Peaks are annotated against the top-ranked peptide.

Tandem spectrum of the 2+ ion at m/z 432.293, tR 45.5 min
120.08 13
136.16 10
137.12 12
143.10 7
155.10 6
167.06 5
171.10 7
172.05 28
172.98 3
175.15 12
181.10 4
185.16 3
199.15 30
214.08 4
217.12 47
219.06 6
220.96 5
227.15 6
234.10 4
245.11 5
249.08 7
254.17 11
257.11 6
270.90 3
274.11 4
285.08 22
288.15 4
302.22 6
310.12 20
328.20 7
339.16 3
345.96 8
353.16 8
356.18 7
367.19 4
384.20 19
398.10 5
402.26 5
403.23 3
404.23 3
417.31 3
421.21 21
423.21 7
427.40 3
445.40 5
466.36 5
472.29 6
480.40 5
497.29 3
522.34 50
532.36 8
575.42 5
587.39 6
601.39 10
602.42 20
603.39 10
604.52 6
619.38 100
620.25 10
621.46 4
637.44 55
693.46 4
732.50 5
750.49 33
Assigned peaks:
  155.10 y1 +K[Label:13C(6)15N(2)]
  254.17 y2 +V
  353.16 y3 +V
  466.36 y4 +L
  637.44 y6 +GN
  750.49 y7 +L
  227.15 b2 +LL
  398.10 b4 +GN
  137.12 y1-H2O
  199.15 a2
Peptide call: LLGNLVVK[Label:13C(6)15N(2)] - confident, 98%
Modified residues: a heavy SILAC label on K8 | Calculated mass: 862.5731 Da | Intensity explained: 22% | Bonds covered: 6 of 7 | Protein's organism: Homo sapiens | Precursor neutral mass: 862.571 Da | Stretches of unproven order: G3-N4

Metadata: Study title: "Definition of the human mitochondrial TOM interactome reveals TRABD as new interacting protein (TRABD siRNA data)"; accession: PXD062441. The origin of the sample is Homo sapiens. Conditions of this sample: strain: HEK293 Flp-In T-REx; material: whole cell lysate; medium: SILAC DMEM high glucose with 10% dialyzed FBS; time: 72 h after siRNA transfection; silac mix: TRABD siRNA versus non-targeting siRNA. Enzyme: trypsin. MS2 spectra: HCD, acquired on Orbitrap Ascend. Fragment m/z values are accurate only to about 0.5.